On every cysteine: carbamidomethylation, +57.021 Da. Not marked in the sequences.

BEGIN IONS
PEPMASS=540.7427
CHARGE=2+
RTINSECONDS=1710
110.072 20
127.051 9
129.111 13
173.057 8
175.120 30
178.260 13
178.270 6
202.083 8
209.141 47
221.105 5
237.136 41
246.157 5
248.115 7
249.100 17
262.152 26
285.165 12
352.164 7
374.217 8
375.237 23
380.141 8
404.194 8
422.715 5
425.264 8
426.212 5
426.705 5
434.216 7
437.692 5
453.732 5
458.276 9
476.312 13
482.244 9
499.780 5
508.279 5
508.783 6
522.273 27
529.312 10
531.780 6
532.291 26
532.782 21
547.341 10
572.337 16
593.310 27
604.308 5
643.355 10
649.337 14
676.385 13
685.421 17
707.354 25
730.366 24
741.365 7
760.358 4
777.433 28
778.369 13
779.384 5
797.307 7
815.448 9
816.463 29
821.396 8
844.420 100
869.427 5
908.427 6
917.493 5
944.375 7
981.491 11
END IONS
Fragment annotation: b2 173.057, y1 175.120, y2 262.152, y3 375.237, y4-CH4SO 458.276, y4 522.273, y5-CH4SO 529.312, y5 593.310, y6-CH4SO 643.355, y6 707.354, y7 821.396, y8 908.427
Shortlist:
* GDSNNAM[Oxidation]LSR (near certain, 99%)
Modified residues: oxidation on M7
Molecular formula: C40H69N15O18S
Calculated mass: 1079.4666 Da
Mass error: +4.0 ppm
Share of listed intensity explained: 23%
Cleavages seen: 8 of 9
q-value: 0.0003
Protein: Threonine--tRNA ligase (thrS, Q2K859)

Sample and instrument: Derived from Rhizobium etli CFN 42. Experimental condition: strain: CFN42; material: bacteroids from root nodules; setting: symbiosis with Phaseolus vulgaris; time: 18 days post-inoculation. Enzymatic digestion was performed using trypsin. How were the spectra acquired? On LTQ, using HCD.